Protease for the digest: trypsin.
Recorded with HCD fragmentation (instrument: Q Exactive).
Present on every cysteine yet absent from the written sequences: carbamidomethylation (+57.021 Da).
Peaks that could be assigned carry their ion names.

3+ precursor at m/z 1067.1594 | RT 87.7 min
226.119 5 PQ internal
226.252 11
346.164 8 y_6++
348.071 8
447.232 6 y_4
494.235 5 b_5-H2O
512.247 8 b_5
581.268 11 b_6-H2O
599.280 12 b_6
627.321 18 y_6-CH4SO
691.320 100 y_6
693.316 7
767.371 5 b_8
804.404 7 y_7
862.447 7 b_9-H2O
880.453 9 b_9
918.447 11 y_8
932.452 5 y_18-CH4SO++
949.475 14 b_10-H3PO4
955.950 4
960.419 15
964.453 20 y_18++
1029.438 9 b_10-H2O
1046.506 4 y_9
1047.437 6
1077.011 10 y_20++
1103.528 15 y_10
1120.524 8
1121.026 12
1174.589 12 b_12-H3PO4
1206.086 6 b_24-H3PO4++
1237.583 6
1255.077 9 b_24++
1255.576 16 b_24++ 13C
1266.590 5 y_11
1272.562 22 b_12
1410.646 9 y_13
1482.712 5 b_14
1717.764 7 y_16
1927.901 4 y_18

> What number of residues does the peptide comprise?
30 residues in total.

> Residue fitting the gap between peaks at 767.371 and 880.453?
A gap of 113.082 fits leucine or isoleucine (L/I), residue mass 113.084.

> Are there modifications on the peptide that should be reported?
Yes, it bears phosphorylation on S10 and oxidation on M26.

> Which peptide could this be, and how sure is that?
HSSSISPALS(ph)PQPLGSYGSYGQNIPM(ox)GSQR
Est. probability: 95%
Alternatives: none in contention

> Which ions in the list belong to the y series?
y4, y6, y7, y8, y9, y10, y11, y13, y16, y18 and y20.

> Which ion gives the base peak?
m/z 691.320 is assigned as y_6, that is, the last 6 residues (PMGSQR), charge 1+.

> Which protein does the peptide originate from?
YTH domain-containing family protein (At3g13060, A0A384LL64), residues 244 to 273; it is shared, with other genes numbering 2.

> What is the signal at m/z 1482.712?
At m/z 1482.712: b_14, corresponding to the first 14 residues (HSSSISPALSPQPL), charge 1+.